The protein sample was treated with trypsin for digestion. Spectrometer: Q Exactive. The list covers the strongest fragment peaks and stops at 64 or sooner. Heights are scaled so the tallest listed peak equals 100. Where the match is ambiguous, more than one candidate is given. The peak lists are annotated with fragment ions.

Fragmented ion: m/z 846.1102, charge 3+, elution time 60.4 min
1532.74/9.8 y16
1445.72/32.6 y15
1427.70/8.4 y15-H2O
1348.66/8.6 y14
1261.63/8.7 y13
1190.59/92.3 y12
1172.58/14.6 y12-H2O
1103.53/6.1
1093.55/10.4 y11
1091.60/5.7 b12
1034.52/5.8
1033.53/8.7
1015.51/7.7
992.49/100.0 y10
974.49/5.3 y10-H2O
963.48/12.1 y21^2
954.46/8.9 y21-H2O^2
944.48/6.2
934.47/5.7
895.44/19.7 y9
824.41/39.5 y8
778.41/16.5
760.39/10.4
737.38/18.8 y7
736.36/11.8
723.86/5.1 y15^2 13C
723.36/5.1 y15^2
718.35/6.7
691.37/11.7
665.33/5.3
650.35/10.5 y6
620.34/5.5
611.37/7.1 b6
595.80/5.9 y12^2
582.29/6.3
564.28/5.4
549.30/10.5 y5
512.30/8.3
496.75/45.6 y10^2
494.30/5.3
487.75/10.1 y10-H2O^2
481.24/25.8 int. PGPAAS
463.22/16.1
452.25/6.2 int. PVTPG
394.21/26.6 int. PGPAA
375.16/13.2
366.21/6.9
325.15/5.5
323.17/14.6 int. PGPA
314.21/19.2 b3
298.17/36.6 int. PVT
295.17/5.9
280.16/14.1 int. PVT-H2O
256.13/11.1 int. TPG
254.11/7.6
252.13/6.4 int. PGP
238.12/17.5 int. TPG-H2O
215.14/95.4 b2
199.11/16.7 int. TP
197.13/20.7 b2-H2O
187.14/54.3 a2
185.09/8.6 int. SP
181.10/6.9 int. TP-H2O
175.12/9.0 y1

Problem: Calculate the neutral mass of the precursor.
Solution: A neutral mass of 2535.309 Da follows from (m/z − 1.00728) × 3.

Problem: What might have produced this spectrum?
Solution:
1. TLVPVTPGPAASPSAPTPASSTSSSLR: confident, 98%

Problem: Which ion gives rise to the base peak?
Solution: The peak at m/z 992.49 comes from y10, that is, the last 10 residues (PASSTSSSLR), charge 1+.

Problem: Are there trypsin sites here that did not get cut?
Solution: Count: 0.

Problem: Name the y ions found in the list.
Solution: y1, y5, y6, y7, y8, y9, y10, y11, y12, y13, y14, y15, y16 and y21.

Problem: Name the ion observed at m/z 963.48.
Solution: Identity of m/z 963.48: y21^2 - the last 21 residues (PGPAASPSAPTPASSTSSSLR), charge 2+.